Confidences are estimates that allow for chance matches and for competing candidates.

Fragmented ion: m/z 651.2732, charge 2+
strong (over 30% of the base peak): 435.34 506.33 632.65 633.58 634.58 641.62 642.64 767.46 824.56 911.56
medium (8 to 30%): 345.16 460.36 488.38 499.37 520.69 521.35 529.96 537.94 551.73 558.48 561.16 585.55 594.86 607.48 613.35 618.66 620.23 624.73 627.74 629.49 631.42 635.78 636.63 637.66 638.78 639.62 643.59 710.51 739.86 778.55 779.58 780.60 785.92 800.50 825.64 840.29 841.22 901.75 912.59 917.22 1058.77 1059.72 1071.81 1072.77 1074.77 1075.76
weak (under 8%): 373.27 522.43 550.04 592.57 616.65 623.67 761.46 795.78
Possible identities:
1) ENFSGGGFSEDR 99%
Mods: none; Monoisotopic mass: 1300.5320 Da; Error: -0.1 ppm; Matched intensity: 34%; Backbone bonds with an ion: 6 of 11; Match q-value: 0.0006; Protein: protein-serine/threonine phosphatase (SELMODRAFT_146683, D8RFG6); Precursor neutral mass: 1300.532 Da; Order not fixed by the main ion series: E1-N2, G7-F8, S9-R12
Interpreted peaks: 506.33 y4, 710.51 y6 +GF, 767.46 y7 +G, 824.56 y8 +G, 911.56 y9 +S, 529.96 y10^2 +F, 592.57 b6, 488.38 y4-18, 373.27 b3-18, 460.36 b4-18, 631.42 b7-18, 778.55 b8-18, 642.64 prec-18^2, 825.64 y8 iso1, 912.59 y9 iso1

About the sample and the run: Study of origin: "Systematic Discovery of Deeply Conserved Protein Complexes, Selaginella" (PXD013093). The sample originates from Selaginella moellendorffii. Experimental condition: run type: fraction series; material: green tissue; extract: native protein extract, size exclusion chromatography; fraction: SEC fraction 23. The peptides result from digestion with trypsin. Spectrometer: Orbitrap Fusion Lumos. Fragment m/z values are accurate only to about 0.5.